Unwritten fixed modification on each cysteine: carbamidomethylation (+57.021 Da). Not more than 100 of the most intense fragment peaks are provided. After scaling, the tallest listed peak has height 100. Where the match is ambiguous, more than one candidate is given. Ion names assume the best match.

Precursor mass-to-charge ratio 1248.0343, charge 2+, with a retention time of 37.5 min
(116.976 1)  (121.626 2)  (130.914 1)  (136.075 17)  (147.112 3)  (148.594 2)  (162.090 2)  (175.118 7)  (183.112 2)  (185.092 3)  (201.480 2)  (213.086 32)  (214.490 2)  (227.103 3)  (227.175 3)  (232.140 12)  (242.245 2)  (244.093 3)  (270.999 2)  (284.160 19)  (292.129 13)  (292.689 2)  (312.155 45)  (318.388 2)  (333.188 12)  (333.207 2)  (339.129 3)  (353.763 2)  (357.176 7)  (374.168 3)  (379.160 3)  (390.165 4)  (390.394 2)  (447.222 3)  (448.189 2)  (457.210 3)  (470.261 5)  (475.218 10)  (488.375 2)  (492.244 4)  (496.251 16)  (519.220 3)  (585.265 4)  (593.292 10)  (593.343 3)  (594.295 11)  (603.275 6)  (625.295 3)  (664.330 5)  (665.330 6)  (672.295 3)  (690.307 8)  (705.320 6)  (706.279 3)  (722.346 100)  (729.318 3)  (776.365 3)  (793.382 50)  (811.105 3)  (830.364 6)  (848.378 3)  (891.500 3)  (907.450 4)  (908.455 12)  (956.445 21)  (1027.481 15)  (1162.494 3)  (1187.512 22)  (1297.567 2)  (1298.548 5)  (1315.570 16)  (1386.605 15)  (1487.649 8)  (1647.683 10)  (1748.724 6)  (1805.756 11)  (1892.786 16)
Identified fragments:
  175.12 y1
  232.14 y2
  333.19 y3
  496.25 y4
  625.30 y5
  722.35 y6
  793.38 y7
  956.45 y8
  1027.48 y9
  1187.51 y10
  1315.57 y11
  1386.61 y12
  1487.65 y13
  1647.68 y14
  1748.72 y15
  1805.76 y16
  1892.79 y17
  213.09 b2
  312.16 b3
  475.22 b4
  603.28 b5
  690.31 b6
  848.38 b8
  705.32 y6-NH3
  1297.57 y11-H2O
  1298.55 y11-NH3
  457.21 b4-H2O
  585.27 b5-H2O
  672.30 b6-H2O
  729.32 b7-H2O
  830.36 b8-H2O
  185.09 a2
  284.16 a3
  447.22 a4
  227.10 int PE
  292.13 int YQ
  374.17 int QSGT
  379.16 int YQS
  390.17 int PEY
  136.08 Y immonium
Assignment: (+26.02)-EGVYQSGTCTAQCAYAPEYTGR (fairly confident, 90%)
Modified residues: an acetaldehyde adduct on the N-terminus
Theoretical neutral mass: 2494.0529 Da
Precursor neutral mass: 2494.054 Da

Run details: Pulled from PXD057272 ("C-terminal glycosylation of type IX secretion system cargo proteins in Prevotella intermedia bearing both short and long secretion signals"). Sample source (organism): Prevotella intermedia ATCC 25611 = DSM 20706. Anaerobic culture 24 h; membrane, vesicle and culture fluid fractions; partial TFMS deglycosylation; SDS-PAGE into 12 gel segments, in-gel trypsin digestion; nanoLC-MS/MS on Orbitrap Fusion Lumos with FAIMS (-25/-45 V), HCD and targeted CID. Recorded for this sample: strain: ATCC 25611; medium: brain-heart infusion and tryptic soy broth with hemin, vitamin K and cysteine; time: 24 h growth. Digestion was done with trypsin. What were the spectra measured on? Orbitrap Fusion Lumos.